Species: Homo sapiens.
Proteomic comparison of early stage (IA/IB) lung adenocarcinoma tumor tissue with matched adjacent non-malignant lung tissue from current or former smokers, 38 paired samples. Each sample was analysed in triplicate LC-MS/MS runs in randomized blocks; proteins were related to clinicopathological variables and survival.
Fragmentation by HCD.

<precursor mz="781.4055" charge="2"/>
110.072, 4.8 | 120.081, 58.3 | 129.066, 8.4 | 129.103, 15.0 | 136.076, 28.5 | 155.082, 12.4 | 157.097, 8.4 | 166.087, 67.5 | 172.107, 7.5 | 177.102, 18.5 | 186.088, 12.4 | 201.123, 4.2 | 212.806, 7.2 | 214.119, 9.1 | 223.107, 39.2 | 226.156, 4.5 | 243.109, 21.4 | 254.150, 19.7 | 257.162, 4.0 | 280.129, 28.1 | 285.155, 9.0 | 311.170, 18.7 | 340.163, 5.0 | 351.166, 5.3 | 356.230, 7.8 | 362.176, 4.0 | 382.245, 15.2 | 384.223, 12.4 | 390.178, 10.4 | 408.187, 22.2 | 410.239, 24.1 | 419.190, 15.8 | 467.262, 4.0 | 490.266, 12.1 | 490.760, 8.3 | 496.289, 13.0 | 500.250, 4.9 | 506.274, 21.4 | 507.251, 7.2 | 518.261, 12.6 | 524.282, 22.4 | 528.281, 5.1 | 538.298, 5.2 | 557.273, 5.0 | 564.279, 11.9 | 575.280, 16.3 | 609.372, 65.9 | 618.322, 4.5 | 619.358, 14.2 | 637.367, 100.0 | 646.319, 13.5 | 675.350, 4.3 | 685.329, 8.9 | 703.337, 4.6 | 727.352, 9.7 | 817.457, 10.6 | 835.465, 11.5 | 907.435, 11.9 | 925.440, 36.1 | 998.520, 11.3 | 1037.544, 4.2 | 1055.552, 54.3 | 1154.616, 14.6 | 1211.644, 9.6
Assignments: 637.367 b8; 166.087 y1; 609.372 a8; 120.081 imm. F; 1055.552 b12; 223.107 y2; 925.440 y10; 136.076 imm. Y; 280.129 y3; 410.239 b5; 524.282 b7; 408.187 y5; 243.109 internal-GAGG; 506.274 b7-H2O; 254.150 b3; 311.170 b4; 575.280 internal-PTYGVG; 419.190 internal-PTYG; 382.245 a5; 129.103 internal-GV-CO; 1154.616 b13; 619.358 b8-H2O; 496.289 a7; 518.261 internal-PTYGV; 155.082 b2; 186.088 internal-GAG; 907.435 y10-H2O; 564.279 y7; 835.465 b10; 998.520 b11; 817.457 b10-H2O; 1211.644 b14; 214.119 internal-GVG; 285.155 internal-GVGA; 157.097 internal-GV; 129.066 internal-GA; 507.251 y6; 351.166 y4; 226.156 a3; 1037.544 b12-H2O; 467.262 b6
Interpretation: PGVGVGGIPTYGVGAGGF
Probability: 0.99
Lower-ranked matches: none found
Mods: none | Calculated monoisotopic mass: 1560.7936 Da | Precursor error: +1.8 ppm | Share of listed intensity explained: 84% | Bond coverage: 15 of 17 | Organism: Homo sapiens | Observed mass: 1560.796 Da | Order taken from the database: P1-G2, P9-T10